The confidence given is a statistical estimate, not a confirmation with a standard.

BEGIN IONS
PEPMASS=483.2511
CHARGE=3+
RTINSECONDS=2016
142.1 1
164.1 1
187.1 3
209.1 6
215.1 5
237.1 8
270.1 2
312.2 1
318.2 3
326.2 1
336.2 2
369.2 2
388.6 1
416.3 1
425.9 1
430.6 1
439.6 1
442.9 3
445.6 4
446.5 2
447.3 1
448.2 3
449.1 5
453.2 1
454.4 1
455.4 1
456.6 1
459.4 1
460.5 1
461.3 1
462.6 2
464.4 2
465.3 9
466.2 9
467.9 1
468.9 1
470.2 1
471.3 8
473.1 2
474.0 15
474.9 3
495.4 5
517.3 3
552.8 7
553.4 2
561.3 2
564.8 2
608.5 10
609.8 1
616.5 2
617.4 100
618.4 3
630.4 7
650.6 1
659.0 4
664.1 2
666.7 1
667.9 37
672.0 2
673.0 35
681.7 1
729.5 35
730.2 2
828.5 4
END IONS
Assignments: 187.1 a2 | 215.1 b2 | 495.4 y9++ | 561.3 y5 | 608.5 y11-H2O++ | 617.4 y11++ | 667.9 y12++
Best candidate: LTEDVNSKDTAVR (tentative, 50%); or ITEDVNSKDTAVR (tentative, 50%)

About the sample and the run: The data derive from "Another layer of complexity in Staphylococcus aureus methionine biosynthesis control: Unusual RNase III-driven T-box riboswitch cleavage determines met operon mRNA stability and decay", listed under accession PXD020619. In terms of species, the sample is from Staphylococcus aureus subsp. aureus str. Newman. Proteins were digested with trypsin. Fragment ions were generated by CID. Fragment tolerance: 0.5 m/z.